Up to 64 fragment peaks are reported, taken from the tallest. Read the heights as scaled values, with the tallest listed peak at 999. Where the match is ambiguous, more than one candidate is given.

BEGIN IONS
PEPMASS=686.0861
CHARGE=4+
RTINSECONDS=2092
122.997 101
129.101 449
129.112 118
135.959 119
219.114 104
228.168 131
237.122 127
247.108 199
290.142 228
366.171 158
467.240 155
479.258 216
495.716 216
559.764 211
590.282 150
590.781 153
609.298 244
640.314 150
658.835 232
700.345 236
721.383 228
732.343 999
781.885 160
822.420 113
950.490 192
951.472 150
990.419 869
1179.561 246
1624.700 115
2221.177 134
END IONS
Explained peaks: 129.112 imm. R, 219.114 int VM(ox)-CO, 228.168 int VK, 247.108 int VM(ox), 290.142 y2, 366.171 b3, 479.258 b4, 495.716 y9++, 559.764 y10++, 590.282 b11++, 590.781 b11++ iso1, 609.298 y11++, 658.835 y12++, 700.345 y13-CH4SO++, 721.383 b6, 732.343 y13++, 781.885 y14++, 822.420 b7, 950.490 b9, 990.419 y9, 1179.561 b11
Possible sequences:
  IDHLLETGANDVM(ox)VVKPC(cam)AGSLDDR (very high, 99%)
Molecular formula: C114H189N33O41S2 | Theoretical neutral mass: 2740.3160 Da | Precursor mass error: -0.3 ppm | Explained intensity: 78% | Neutral mass: 2740.315 Da

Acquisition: Enzyme: trypsin. Which instrument and fragmentation? Orbitrap Exploris 480 and HCD.